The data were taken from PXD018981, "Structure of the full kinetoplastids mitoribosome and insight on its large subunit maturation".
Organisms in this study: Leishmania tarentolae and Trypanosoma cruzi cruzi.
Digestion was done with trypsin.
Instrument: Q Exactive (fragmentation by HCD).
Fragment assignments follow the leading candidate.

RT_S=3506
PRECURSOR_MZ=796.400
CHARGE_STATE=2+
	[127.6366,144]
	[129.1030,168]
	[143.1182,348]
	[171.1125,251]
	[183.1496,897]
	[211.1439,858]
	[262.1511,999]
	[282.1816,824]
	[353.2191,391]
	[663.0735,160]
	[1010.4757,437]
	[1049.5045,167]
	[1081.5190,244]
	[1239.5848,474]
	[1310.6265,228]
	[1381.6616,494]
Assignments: [(183.1496, "a2+"), (211.1439, "b2+"), (262.1511, "y2+"), (282.1816, "b3+"), (353.2191, "b4+"), (1010.4757, "y10+"), (1081.5190, "y11+"), (1239.5848, "y13+"), (1310.6265, "y14+"), (1381.6616, "y15+")]
Best hit: PLAAGTASSSTGTLDSR (prob. 0.90)
PTMs: none; Chemical formula: C64H110N20O27; Bonds covered: 6 of 16; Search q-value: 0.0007; From protein: Uncharacterized protein (LtaPh_1503300, A0A640KHI2); Residues: 739-755; Peptide ends: one end was not made by the enzyme; Order taken from the database: P1-L2, G5-T6, S8-D15, S16-R17